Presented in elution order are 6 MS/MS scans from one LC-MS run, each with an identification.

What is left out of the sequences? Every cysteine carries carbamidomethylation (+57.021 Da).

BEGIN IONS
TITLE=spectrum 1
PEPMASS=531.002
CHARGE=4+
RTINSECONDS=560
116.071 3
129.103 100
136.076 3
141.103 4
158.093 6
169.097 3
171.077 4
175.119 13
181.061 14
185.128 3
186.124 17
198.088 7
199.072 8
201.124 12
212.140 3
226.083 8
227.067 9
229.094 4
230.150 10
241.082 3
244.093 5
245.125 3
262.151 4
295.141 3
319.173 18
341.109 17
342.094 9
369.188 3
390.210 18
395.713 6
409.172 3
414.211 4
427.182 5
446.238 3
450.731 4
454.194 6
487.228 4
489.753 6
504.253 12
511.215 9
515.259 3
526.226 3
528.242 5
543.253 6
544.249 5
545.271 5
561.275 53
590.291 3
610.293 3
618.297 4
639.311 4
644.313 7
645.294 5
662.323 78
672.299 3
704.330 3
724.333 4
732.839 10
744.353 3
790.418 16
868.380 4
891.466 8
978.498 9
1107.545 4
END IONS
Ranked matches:
1. QDDLGKGGNEESTKTGNAGSR - firm, 99%
Mods: none | Calculated monoisotopic mass: 2119.9730 Da | Cleavages seen: 14 of 20 | Organism: Mus musculus | Order not shown by the fragments: Q1-D2, D3-K6, G8-E10
Matched peaks: 158.093 is y1-17, 175.119 is y1, 186.124 is GK internal, 212.140 is TK-18 internal, 226.083 is b2-18, 227.067 is b2-17, 229.094 is GGN internal, 230.150 is TK internal, 244.093 is b2, 245.125 is y2-17, 262.151 is y2, 319.173 is y3, 341.109 is b3-18, 342.094 is b3-17, 390.210 is y4, 395.713 is y8(2+), 446.238 is y9(2+), 454.194 is b4-18, 487.228 is b14(3+), 489.753 is y10(2+), 504.253 is y5, 511.215 is b5-18, 544.249 is y6-17, 545.271 is y11-18(2+), 561.275 is y6, 639.311 is b6-18, 644.313 is y7-18, 645.294 is y7-17, 662.323 is y7, 704.330 is y14(2+), 732.839 is y15(2+), 790.418 is y8, 868.380 is b9-17, 891.466 is y9, 978.498 is y10, 1107.545 is y11

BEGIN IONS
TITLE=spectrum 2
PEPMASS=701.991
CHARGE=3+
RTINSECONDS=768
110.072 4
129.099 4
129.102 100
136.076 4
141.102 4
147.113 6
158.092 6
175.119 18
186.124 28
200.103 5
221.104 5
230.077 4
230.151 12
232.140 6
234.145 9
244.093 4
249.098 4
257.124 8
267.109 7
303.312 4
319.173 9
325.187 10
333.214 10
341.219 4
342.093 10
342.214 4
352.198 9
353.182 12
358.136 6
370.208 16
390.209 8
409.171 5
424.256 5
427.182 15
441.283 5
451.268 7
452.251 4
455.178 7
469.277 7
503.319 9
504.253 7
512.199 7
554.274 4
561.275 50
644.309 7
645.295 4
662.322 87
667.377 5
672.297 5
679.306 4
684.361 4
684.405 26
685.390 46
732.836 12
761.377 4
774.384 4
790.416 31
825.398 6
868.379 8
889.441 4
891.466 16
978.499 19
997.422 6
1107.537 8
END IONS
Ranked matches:
1. [-17.0265]-QDDLGKGGNEESTKTGNAGSR - firm, 99%
Mods: cyclisation to pyroglutamate on the N-terminus | Calculated monoisotopic mass: 2102.9465 Da | Cleavages seen: 15 of 20 | Organism: Mus musculus | Order not shown by the fragments: Q1-D3, G7-N9, G19-S20
Matched peaks: 158.092 is y1-17, 175.119 is y1, 186.124 is GK internal, 230.151 is TK internal, 244.093 is NE internal, 319.173 is y3, 342.093 is b3, 358.136 is GGNE internal, 390.209 is y4, 427.182 is a4, 455.178 is b4, 504.253 is y5, 512.199 is b5, 554.274 is y11(2+), 561.275 is y6, 644.309 is y7-18, 645.295 is y7-17, 662.322 is y7, 679.306 is b7-18, 732.836 is y15(2+), 790.416 is y8, 825.398 is y17(2+), 868.379 is b9, 891.466 is y9, 978.499 is y10, 997.422 is b10, 1107.537 is y11

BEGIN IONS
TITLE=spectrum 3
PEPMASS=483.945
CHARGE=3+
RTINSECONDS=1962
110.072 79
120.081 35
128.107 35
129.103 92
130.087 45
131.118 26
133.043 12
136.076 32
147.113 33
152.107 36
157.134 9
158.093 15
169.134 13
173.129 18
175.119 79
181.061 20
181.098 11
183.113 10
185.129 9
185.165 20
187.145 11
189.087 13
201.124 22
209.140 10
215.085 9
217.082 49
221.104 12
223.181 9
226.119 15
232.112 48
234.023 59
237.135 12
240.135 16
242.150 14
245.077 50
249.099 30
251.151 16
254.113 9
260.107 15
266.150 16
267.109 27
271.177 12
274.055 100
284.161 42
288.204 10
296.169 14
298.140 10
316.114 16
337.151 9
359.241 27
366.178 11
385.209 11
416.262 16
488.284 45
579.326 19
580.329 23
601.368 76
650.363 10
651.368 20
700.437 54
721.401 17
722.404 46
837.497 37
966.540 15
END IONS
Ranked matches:
1. LQNKEHVIEALR - firm, 99%
Mods: none | Calculated monoisotopic mass: 1448.8100 Da | Cleavages seen: 9 of 11 | Order not shown by the fragments: L1-Q2, N3-K4
Matched peaks: 110.072 is imm H, 158.093 is y1-17, 175.119 is y1, 242.150 is b2, 271.177 is y2-17, 288.204 is y2, 359.241 is y3, 366.178 is EHV internal, 488.284 is y4, 601.368 is y5, 700.437 is y6, 837.497 is y7, 966.540 is y8

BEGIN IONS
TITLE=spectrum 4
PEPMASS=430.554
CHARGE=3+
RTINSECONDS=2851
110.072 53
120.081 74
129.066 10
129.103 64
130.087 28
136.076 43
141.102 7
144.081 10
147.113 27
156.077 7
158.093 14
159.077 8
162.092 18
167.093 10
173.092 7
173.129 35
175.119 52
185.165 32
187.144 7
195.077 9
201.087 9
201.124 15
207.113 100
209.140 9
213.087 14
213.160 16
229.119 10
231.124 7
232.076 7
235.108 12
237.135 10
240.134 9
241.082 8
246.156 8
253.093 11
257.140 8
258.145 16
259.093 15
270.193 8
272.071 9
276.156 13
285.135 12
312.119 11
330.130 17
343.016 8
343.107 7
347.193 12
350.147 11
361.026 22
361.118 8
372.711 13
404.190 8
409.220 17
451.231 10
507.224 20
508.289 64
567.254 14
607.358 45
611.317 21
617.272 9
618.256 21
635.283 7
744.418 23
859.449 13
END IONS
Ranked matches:
1. LVEEAIQCAEK - firm, 99%
Mods: only the fixed ones | Calculated monoisotopic mass: 1288.6333 Da | Cleavages seen: 6 of 10 | Organism: Mus musculus | Order not shown by the fragments: L1-V2, E3-I6
Matched peaks: 129.103 is y1-18, 130.087 is y1-17, 147.113 is y1, 185.165 is a2, 213.160 is b2, 258.145 is y2-18, 276.156 is y2, 347.193 is y3, 507.224 is y4, 617.272 is y5-18, 618.256 is y5-17, 635.283 is y5

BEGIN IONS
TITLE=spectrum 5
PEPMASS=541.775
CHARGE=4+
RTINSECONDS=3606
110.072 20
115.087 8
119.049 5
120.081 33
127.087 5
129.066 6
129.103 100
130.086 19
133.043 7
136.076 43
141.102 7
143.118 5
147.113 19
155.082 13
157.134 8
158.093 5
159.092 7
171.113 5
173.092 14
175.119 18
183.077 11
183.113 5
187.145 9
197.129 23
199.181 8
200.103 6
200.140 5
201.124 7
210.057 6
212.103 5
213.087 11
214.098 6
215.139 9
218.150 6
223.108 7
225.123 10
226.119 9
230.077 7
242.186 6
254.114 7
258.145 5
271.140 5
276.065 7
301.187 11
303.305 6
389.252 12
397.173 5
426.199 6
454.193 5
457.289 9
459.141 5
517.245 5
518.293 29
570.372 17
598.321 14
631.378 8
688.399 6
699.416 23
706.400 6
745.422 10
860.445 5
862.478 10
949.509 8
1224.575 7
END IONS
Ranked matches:
1. EAAQEAVKLCDSYEIRPGK - good, 90%
Mods: only the fixed ones | Calculated monoisotopic mass: 2163.0630 Da | Cleavages seen: 8 of 18 | Organism: Mus musculus | Order not shown by the fragments: E1-L9, C10-D11, P17-G18
Matched peaks: 129.103 is y1-18, 130.086 is y1-17, 133.043 is imm C(cam), 136.076 is imm Y, 147.113 is y1, 173.092 is a2, 183.077 is b2-18, 254.114 is b3-18, 271.140 is AAQ internal, 301.187 is y3, 457.289 is y4, 517.245 is KLCD internal, 570.372 is y5, 699.416 is y6, 862.478 is y7, 949.509 is y8, 1224.575 is y10

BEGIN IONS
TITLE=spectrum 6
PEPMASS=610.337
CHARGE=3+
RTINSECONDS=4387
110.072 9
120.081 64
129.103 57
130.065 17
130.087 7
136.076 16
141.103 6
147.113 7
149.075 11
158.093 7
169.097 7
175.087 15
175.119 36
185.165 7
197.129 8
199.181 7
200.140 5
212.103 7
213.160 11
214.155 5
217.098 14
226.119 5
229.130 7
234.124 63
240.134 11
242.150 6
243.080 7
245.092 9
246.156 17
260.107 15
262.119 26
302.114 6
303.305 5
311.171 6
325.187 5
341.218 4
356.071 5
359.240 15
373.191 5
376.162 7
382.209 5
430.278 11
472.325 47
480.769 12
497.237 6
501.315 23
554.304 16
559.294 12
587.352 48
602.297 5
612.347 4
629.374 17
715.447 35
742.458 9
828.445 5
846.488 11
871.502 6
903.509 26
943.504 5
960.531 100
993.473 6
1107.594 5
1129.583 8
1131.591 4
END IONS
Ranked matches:
1. MQLAKKEEELQAALAR - firm, 99%
Mods: none | Calculated monoisotopic mass: 1827.9877 Da | Cleavages seen: 11 of 15 | Order not shown by the fragments: M1-Q2, A4-K6
Matched peaks: 158.093 is y1-17, 175.119 is y1, 229.130 is y2-17, 243.080 is b2-17, 246.156 is y2, 260.107 is b2, 359.240 is y3, 373.191 is b3, 430.278 is y4, 501.315 is y5, 612.347 is y6-17, 629.374 is y6, 742.458 is y7, 871.502 is y8, 1129.583 is y10

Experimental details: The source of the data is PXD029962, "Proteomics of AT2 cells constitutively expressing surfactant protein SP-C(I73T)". Organism(s): Mus musculus. Sample conditions: strain: C57BL/6J; material: isolated lung alveolar type 2 cells; genotype: wild type (WT/CreERT). Proteolysis was carried out with trypsin. MS instrument: Q Exactive HF | fragmentation: HCD.